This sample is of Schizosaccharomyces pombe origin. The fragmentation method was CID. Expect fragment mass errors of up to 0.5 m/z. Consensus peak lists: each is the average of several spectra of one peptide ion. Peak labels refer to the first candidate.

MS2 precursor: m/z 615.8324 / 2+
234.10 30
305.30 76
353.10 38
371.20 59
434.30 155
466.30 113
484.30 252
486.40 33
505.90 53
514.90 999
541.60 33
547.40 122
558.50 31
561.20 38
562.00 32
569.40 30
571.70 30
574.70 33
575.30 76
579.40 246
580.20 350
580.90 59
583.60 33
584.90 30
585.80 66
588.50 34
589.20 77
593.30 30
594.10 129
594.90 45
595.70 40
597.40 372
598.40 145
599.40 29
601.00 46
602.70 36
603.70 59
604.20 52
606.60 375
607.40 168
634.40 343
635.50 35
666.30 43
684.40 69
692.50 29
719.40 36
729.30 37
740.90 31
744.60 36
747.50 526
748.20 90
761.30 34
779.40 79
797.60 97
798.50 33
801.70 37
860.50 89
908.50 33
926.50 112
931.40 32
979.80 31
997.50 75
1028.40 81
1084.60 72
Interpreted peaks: 234.10: y2, 305.30: y3, 371.20: b4, 434.30: y4, 466.30: b5-H2O, 484.30: b5, 514.90: y10^2, 547.40: y5, 569.40: a6, 579.40: b6-H2O, 597.40: b6, 598.40: b6 M+1, 606.60: prec-H2O^2, 634.40: y6, 635.50: y6 M+1, 684.40: b7, 747.50: y7, 779.40: b8-H2O, 797.60: b8, 798.50: b8 M+1, 860.50: y8, 908.50: b9-H2O, 926.50: b9, 997.50: b10, 1084.60: b11
Top hit: DSPAILSLEASK
ID confidence: secure
Close rivals: nothing close
PTMs: none | Explained intensity: 67% | From protein: Nucleoporin alm1 (alm1, Q9UTK5) | Taxon: Schizosaccharomyces pombe | Residues the ladder does not order: D1-S2, P3-A4